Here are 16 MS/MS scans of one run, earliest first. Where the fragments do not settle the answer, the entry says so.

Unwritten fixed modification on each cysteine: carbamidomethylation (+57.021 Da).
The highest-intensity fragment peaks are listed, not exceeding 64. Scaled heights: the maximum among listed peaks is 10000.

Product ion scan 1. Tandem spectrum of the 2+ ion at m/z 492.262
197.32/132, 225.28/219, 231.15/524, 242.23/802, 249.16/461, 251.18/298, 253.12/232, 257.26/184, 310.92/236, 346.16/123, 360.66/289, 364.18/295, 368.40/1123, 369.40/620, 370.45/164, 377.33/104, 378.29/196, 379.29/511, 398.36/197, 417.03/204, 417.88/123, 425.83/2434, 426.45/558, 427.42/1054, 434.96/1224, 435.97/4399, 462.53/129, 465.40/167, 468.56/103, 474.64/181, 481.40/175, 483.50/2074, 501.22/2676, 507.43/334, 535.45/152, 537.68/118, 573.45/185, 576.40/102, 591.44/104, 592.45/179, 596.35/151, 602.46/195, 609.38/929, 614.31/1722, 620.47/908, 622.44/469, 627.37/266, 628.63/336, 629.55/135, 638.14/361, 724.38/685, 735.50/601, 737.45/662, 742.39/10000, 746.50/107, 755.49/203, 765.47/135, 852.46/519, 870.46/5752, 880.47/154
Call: IKKLHDDD
Confidence in the match: confident
Fragment matches: y6 = 742.39, y7 = 870.46, y7++ = 435.97, y4 = 501.22, b7++ = 425.83, y5 = 614.31, b6++ = 368.40, b5 = 620.47, b2 = 242.23, y6-H2O = 724.38, b6 = 735.50, y2-H2O = 231.15, y7-H2O = 852.46, y2 = 249.16, y4++ = 251.18, y3 = 364.18, b2-NH3 = 225.28

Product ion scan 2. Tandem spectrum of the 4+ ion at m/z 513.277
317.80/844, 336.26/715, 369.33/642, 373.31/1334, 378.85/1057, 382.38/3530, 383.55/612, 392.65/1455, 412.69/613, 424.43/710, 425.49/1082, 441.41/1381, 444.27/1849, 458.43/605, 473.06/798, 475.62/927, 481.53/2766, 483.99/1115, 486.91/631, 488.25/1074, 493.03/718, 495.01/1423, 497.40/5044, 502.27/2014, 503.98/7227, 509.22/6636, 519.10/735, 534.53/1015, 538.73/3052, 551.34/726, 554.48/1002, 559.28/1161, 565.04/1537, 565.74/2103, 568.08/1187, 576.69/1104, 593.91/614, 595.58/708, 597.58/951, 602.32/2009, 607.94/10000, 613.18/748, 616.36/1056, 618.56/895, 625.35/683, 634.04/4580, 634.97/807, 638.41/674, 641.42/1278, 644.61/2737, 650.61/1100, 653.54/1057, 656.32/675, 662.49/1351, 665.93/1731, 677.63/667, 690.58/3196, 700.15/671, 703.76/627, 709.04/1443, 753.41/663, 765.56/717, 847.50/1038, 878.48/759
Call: unassigned

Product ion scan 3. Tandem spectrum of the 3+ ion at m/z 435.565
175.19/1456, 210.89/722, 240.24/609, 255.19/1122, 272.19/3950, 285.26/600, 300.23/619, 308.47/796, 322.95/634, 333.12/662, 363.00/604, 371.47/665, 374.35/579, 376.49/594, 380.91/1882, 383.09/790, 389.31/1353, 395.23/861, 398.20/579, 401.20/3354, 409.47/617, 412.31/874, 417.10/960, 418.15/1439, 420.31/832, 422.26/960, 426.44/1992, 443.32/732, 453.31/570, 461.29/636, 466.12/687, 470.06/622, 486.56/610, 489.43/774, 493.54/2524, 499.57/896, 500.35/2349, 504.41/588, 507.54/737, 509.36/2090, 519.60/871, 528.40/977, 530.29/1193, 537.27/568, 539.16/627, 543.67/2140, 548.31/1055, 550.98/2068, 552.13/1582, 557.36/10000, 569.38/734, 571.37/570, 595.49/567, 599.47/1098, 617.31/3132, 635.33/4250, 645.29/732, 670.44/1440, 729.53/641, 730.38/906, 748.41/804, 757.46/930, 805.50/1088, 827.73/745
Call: KSTGSSSLGVEPR
Confidence in the match: confident
Fragment matches: y5 = 557.36, b7 = 635.33, y2 = 272.19, y3 = 401.20, b7-H2O = 617.31, y4 = 500.35, y1 = 175.19, y6 = 670.44, b6-H2O = 530.29, y2-NH3 = 255.19, b9 = 805.50, b6 = 548.31, y7 = 757.46, b8-H2O = 730.38, b8 = 748.41, b5-H2O = 443.32, b5 = 461.29, b3-NH3 = 300.23, b4 = 374.35

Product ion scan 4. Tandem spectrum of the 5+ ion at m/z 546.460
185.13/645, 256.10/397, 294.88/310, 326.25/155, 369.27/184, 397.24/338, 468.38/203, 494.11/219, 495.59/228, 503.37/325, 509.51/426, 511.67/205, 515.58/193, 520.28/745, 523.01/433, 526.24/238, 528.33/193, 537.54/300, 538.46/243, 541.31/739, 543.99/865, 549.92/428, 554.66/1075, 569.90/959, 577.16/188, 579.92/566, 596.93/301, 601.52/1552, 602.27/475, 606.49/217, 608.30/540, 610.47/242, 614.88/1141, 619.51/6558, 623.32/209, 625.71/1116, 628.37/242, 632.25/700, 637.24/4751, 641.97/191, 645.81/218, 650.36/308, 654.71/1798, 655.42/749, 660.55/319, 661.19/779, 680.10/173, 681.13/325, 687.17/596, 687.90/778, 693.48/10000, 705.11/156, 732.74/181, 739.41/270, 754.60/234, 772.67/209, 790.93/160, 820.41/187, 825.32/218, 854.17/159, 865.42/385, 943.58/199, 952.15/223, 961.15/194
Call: no peptide assigned

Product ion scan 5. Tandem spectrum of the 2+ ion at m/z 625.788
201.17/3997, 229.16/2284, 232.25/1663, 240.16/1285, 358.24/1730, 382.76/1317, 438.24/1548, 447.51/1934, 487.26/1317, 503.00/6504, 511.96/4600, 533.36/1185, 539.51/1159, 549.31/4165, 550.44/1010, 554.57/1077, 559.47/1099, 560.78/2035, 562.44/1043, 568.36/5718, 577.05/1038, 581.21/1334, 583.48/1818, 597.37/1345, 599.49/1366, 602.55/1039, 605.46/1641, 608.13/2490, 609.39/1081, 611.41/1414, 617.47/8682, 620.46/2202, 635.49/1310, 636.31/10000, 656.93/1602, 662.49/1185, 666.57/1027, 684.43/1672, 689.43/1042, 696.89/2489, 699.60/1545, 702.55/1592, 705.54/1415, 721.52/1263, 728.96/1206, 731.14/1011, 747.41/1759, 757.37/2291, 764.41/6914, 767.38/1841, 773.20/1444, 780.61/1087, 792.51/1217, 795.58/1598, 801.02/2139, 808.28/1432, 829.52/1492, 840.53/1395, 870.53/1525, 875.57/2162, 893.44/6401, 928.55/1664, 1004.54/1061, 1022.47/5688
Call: no peptide assigned

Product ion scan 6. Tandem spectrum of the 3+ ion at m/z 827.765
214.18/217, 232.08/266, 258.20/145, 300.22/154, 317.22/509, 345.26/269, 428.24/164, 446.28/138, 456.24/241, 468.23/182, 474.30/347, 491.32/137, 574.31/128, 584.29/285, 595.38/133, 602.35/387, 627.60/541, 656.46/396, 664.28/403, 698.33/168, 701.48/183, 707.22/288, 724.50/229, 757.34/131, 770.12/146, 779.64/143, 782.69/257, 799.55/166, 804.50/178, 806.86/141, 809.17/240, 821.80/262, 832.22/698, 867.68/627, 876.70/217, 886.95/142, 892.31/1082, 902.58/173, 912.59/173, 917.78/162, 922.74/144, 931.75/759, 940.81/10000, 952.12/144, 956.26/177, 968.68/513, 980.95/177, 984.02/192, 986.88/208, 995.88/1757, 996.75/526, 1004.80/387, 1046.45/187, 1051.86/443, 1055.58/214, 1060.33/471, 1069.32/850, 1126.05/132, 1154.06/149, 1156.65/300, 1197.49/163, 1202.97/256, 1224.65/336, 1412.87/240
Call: SSGLEQPPASDQKTSPSKPELVAK
Confidence in the match: confident
Fragment matches: y18++ = 940.81, y19-H2O++ = 995.88, y17++ = 892.31, y20++ = 1069.32, y18-H2O++ = 931.75, b9 = 867.68, y18+++ = 627.60, y9 = 968.68, y6 = 656.46, b6 = 602.35, y19++ = 1004.80, b5 = 474.30, y11 = 1156.65, b6-H2O = 584.29, b4 = 345.26, b3 = 232.08, b5-H2O = 456.24, y13 = 1412.87, b3-H2O = 214.18, y10 = 1055.58

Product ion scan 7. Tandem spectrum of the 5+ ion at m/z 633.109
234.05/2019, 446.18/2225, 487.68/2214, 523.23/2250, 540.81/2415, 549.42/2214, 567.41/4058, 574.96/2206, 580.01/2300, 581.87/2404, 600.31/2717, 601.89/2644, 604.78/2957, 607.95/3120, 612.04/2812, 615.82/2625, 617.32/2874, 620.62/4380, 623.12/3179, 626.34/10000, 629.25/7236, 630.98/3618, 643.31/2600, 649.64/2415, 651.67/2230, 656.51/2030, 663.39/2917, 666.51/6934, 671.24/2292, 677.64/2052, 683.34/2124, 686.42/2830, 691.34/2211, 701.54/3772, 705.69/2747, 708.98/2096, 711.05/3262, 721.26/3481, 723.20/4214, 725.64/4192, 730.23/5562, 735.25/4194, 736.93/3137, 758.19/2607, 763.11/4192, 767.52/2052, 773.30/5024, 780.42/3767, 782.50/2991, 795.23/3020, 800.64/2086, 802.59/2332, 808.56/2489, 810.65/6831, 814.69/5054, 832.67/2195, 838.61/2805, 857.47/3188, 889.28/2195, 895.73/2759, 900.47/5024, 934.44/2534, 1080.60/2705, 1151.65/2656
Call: CTTTEGAPHCKGCLKPIVAGDQNVEYKK
Confidence in the match: probable
Fragment matches: y5 = 666.51, y21+++ = 814.69, y4 = 567.41, y6 = 780.42, b7 = 721.26, y23+++ = 857.47, y14++ = 795.23, y9 = 1080.60, y10 = 1151.65, y9++ = 540.81, b18+++ = 671.24, b4-H2O = 446.18, y4-H2O or b10-H2O++ = 549.42, y18+++ = 683.34, a2 = 234.05

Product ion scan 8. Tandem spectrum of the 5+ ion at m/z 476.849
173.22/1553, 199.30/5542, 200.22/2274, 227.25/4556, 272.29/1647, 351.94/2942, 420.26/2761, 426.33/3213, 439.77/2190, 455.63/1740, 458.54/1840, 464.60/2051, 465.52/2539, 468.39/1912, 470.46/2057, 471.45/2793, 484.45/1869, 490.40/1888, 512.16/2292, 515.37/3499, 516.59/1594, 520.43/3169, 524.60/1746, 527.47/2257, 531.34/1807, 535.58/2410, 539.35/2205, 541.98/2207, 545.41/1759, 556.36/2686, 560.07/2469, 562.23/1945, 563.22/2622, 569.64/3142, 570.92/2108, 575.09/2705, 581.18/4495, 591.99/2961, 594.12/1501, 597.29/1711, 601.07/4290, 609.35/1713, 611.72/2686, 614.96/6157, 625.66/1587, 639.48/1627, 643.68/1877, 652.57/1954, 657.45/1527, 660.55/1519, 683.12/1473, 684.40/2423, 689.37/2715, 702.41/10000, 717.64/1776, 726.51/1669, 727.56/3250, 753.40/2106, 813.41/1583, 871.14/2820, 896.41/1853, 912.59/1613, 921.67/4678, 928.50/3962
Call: ILAQITGTEHMKEPEPDNTKK
Confidence in the match: confident
Fragment matches: y6 = 702.41, y16+++ = 614.96, a2 = 199.30, y16++ = 921.67, b2 = 227.25, y15+++ = 581.18, y8 = 928.50, y12++ = 727.56, b4 = 426.33, y6++ = 351.94, y15++ = 871.14, y6-H2O = 684.40, b5 = 539.35, y4 = 490.40, y7-H2O = 813.41

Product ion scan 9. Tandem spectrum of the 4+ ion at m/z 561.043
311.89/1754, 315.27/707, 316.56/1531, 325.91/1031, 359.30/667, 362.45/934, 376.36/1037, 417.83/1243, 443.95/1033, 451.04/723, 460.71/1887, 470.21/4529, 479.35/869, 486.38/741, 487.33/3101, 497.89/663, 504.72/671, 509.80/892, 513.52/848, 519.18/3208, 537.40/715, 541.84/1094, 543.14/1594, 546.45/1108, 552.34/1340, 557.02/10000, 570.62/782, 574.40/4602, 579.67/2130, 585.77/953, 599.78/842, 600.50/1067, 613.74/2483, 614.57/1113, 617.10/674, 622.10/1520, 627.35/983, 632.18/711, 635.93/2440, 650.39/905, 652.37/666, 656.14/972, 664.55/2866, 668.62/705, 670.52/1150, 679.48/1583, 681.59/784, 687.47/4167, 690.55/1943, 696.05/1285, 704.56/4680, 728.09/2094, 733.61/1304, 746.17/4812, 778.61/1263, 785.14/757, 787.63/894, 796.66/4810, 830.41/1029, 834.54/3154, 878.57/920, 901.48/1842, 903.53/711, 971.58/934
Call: RSDKYTYENLHFLSSKPR
Confidence in the match: confident
Fragment matches: y12++ = 746.17, y13++ = 796.66, b11++ = 704.56, y5 = 574.40, b11+++ or b4-NH3 = 470.21, y6 = 687.47, b12+++ = 519.18, y7 = 834.54, y4 or b4 = 487.33, y11++ = 664.55, b10++ = 635.93, y9++ = 543.14, y7++ = 417.83, b6++ = 376.36, b5++ = 325.91, y14+++ or b14+++ = 585.77, y8 = 971.58, b5 = 650.39, y8++ = 486.38, b3 = 359.30

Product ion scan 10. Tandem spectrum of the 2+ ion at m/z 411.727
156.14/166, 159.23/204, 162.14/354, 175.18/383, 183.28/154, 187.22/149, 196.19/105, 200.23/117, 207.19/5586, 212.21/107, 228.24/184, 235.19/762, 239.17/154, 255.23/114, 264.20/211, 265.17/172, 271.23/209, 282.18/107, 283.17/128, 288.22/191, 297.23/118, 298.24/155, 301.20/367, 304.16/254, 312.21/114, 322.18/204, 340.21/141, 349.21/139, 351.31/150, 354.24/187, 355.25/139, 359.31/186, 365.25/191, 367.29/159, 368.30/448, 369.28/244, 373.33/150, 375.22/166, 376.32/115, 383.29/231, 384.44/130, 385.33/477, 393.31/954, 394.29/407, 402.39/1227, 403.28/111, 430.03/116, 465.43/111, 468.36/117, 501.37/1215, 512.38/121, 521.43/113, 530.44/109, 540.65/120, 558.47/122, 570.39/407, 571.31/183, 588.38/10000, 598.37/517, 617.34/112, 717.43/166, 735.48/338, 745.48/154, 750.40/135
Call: SFSVNLR
Confidence in the match: probable
Fragment matches: y5 = 588.38, a2 = 207.19, y3 = 402.39, y4 = 501.37, a4 = 393.31, b2 = 235.19, y3-NH3 = 385.33, y6++ = 368.30, y5-H2O = 570.39, y1 = 175.18, y6 = 735.48, b3-H2O = 304.16, y2-NH3 = 271.23, b3 = 322.18, y5-H2O isotope = 571.31

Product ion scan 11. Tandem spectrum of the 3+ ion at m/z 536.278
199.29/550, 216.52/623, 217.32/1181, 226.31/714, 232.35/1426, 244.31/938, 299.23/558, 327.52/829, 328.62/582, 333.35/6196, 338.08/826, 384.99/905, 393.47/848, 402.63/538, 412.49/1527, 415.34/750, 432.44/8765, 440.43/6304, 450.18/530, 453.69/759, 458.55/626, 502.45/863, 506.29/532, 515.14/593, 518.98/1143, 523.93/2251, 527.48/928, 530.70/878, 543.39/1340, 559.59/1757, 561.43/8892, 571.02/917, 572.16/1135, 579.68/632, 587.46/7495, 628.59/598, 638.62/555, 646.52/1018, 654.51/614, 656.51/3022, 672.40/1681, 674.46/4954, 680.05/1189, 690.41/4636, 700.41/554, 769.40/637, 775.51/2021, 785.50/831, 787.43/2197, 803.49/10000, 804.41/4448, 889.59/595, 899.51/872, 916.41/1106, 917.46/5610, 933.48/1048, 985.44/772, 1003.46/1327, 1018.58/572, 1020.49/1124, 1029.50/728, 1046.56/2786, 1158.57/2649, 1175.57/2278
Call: RIGIFSENEEVTGR
Confidence in the match: confident
Fragment matches: b7 = 803.49, y5 = 561.43, y4 = 432.44, b5 = 587.46, b4 = 440.43, y3 = 333.35, b8 = 917.46, b6 = 674.46, y6 = 690.41, b6-H2O = 656.51, b9 = 1046.56, b10 = 1175.57, b9++ = 523.93, y7-NH3 = 787.43, y6-H2O = 672.40, y2 = 232.35, y5-H2O = 543.39, y9-NH3 = 1003.46, y9 = 1020.49, y8 = 933.48, a6 = 646.52, parent-H2O+++ = 530.70, b8-H2O = 899.51, b7-H2O++ = 393.47, b7-H2O = 785.50, b3 = 327.52, b6++ = 338.08, y4-NH3 = 415.34, b9-NH3 = 1029.50, a3 = 299.23

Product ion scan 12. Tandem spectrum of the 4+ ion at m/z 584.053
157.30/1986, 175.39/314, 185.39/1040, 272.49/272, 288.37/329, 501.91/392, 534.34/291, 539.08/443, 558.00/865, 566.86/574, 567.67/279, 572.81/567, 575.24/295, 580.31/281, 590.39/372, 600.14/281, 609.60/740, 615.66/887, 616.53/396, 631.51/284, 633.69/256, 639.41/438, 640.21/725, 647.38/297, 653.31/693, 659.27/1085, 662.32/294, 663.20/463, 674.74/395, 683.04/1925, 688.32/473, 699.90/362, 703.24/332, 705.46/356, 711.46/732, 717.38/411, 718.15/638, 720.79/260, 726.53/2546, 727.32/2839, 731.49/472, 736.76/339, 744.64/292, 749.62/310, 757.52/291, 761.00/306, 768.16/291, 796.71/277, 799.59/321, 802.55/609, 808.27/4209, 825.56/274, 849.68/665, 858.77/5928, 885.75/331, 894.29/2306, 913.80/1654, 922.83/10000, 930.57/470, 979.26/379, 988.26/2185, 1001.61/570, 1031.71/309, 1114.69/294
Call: none found

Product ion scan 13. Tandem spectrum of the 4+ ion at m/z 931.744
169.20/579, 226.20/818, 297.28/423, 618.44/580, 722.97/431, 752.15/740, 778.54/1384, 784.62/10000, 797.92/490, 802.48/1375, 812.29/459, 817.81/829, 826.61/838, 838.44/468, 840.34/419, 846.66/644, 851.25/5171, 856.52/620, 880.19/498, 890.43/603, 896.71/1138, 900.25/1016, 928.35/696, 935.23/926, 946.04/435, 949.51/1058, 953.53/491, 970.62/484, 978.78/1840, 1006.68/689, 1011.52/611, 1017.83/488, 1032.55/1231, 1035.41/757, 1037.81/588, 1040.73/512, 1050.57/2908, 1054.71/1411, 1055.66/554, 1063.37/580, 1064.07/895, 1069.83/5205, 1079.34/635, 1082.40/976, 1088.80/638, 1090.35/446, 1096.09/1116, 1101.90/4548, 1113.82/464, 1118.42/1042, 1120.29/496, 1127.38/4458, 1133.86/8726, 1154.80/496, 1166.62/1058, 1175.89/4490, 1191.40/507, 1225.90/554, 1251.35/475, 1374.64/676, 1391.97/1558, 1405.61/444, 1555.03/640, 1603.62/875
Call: GAPVPPPPASAPAYTPPSISASSQAPAVARGTIQRAER
Confidence in the match: probable
Fragment matches: b9 = 784.62, y34+++ = 1133.86, y33+++ = 1101.90, y23++ = 1175.89, y22++ = 1127.38, y19++ = 978.78, y27++ = 1391.97, y23-H2O++ = 1166.62, y22-H2O++ or y22-NH3++ = 1118.42, y18++ = 935.23, y32++ = 1603.62, y24+++ = 817.81, b3 = 226.20, y20++ = 1035.41, b15 = 1374.64, y31++ = 1555.03, a12 = 1011.52, a4 = 297.28

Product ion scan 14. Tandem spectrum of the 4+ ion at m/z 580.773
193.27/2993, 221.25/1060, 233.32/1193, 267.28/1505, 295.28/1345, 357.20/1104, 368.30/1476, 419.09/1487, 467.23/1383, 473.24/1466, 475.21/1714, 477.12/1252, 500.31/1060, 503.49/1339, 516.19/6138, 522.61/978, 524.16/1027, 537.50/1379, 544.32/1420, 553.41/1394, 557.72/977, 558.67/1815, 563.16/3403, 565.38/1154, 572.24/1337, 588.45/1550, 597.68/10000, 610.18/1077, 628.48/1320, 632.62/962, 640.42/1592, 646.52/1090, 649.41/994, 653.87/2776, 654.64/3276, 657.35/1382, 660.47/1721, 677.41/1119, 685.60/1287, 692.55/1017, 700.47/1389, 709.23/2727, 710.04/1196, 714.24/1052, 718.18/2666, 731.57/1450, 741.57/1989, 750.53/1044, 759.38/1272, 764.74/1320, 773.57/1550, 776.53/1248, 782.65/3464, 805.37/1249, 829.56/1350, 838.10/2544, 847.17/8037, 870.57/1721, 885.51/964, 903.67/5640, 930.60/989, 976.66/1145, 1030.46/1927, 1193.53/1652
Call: GYFFIEEQLYCETHAKER
Confidence in the match: confident
Fragment matches: y9++ = 597.68, y13++ = 847.17, y8++ or y12-H2O+++ = 516.19, y14++ = 903.67, y12++ = 782.65, a2 = 193.27, y10++ = 653.87, y11++ = 718.18, y6 = 741.57, y8 = 1030.46, y7 = 870.57, y9 = 1193.53, y5 = 640.42, b3 = 368.30, y4 = 503.49, b5 = 628.48, b2 = 221.25

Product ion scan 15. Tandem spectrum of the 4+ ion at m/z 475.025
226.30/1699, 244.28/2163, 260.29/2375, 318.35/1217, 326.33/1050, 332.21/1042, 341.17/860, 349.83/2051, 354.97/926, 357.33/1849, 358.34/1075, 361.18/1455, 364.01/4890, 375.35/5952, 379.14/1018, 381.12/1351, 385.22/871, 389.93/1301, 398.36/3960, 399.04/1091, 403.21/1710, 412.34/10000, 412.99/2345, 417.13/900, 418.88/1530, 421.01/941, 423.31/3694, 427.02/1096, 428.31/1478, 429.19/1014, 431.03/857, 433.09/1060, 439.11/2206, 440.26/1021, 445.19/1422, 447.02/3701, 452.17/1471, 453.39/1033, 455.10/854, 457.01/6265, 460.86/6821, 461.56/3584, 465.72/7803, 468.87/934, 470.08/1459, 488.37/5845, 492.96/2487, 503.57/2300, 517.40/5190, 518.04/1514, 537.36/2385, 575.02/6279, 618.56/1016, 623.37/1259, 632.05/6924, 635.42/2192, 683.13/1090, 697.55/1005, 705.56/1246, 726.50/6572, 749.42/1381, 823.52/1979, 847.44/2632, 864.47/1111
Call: QVFLFKNYLLVCKPK
Confidence in the match: probable
Fragment matches: y10++ = 632.05, y6-H2O = 726.50, b3 = 375.35, b4 = 488.37, b5 = 635.42, y2 = 244.28, b3-H2O = 357.33, y11++ = 705.56

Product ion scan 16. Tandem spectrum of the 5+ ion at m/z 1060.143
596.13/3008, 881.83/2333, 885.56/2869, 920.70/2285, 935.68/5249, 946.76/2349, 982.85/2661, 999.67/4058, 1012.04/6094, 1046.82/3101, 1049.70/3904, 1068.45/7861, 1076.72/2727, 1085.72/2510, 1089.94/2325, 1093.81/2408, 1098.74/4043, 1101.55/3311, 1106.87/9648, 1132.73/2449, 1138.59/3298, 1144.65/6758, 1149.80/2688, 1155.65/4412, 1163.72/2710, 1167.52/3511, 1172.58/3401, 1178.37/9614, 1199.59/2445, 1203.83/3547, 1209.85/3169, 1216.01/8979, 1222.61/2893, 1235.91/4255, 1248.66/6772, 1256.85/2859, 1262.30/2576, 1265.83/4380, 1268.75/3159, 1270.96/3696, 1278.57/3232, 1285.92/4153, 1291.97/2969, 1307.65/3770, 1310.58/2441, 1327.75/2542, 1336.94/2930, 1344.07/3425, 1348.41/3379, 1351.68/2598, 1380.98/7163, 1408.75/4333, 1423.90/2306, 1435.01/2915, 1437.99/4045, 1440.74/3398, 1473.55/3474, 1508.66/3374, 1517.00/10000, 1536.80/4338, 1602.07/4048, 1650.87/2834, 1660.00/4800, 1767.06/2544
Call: unknown

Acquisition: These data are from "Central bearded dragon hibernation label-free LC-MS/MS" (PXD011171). The sample was obtained from Pogona vitticeps. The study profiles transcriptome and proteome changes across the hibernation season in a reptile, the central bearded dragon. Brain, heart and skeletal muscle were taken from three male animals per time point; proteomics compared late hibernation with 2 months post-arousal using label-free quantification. Enzyme: trypsin. MS/MS acquired on Orbitrap Fusion Lumos. Low-resolution MS/MS; allow 0.5 m/z on fragment masses.